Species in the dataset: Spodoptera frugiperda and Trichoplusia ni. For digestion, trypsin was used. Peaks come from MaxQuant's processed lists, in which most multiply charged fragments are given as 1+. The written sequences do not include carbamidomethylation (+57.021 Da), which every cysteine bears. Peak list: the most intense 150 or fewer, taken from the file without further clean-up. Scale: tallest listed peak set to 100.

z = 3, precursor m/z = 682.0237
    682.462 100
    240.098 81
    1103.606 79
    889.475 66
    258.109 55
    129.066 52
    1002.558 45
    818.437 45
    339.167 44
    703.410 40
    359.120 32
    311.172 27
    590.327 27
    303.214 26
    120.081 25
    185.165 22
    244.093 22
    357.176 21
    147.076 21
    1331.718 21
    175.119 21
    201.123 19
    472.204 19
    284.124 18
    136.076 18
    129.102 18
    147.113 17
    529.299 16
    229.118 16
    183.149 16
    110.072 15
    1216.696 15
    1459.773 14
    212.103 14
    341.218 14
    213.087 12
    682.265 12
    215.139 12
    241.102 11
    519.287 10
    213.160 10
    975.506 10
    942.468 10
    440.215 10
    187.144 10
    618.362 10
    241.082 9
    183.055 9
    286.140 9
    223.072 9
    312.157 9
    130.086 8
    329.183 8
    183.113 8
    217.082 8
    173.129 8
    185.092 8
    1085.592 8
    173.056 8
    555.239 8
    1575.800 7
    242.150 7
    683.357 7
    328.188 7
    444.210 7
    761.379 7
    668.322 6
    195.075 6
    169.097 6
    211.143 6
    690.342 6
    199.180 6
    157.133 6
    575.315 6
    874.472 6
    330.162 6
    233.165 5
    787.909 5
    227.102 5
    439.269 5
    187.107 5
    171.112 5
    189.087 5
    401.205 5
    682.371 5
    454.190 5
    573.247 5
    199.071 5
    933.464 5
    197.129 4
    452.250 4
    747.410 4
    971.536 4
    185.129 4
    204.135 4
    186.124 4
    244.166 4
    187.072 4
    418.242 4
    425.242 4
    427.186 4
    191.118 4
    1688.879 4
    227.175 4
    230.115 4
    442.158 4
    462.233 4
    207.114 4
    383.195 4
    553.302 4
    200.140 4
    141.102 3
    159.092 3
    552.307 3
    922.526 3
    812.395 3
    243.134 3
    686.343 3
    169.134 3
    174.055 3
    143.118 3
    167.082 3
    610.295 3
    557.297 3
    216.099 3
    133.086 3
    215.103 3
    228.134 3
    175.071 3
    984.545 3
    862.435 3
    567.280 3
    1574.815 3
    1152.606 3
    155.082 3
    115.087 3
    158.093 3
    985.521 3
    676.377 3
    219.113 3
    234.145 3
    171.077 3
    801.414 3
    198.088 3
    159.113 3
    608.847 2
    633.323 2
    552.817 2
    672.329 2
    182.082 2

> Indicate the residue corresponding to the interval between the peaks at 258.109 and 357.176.
gap=99.067; residue=valine (V); residue mass=99.068

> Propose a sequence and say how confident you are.
EQVLDGADITLADIATDRK - near certain

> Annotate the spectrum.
[(240.098, "b_2-H2O"), (1103.606, "y_10"), (889.475, "y_8"), (258.109, "b_2"), (129.066, "GA internal"), (1002.558, "y_9"), (818.437, "y_7"), (339.167, "b_3-H2O"), (703.410, "y_6"), (359.120, "DGAD internal"), (590.327, "y_5"), (303.214, "y_2"), (185.165, "VL-CO internal"), (244.093, "DGA internal"), (357.176, "b_3"), (1331.718, "y_12"), (201.123, "LD-CO internal"), (129.102, "y_1-H2O"), (147.113, "y_1"), (229.118, "LD internal"), (1216.696, "y_11"), (1459.773, "y_14"), (341.218, "QVL internal"), (215.139, "IT internal"), (241.102, "b_2-H2O isotope"), (519.287, "y_4"), (213.160, "VL internal"), (187.144, "IT-CO internal"), (241.082, "b_2-NH3"), (286.140, "LDG internal"), (130.086, "y_1-NH3"), (329.183, "a_3"), (217.082, "TD internal"), (1085.592, "y_10-H2O"), (173.056, "DG internal"), (328.188, "VLD internal"), (157.133, "LA-CO internal"), (787.909, "y_15^2"), (189.087, "TD-CO internal"), (401.205, "y_7-NH3^2"), (199.071, "TD-H2O internal"), (197.129, "IT-H2O internal"), (452.250, "b_4-H2O"), (185.129, "LA internal"), (187.072, "AD internal"), (418.242, "y_3"), (230.115, "a_2"), (200.140, "QV-CO internal"), (552.307, "y_10^2"), (228.134, "QV internal"), (984.545, "y_9-H2O"), (567.280, "b_5-H2O"), (1574.815, "y_15"), (801.414, "y_7-NH3"), (608.847, "y_11^2")]

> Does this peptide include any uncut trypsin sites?
1, located after R18.

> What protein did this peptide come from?
Protein transport protein sec16 (LOC118262578, A0A9R0EXU5, Spodoptera frugiperda), residues 803 to 821; it is shared, with other genes numbering 1.

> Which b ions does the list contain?
b2 and b3.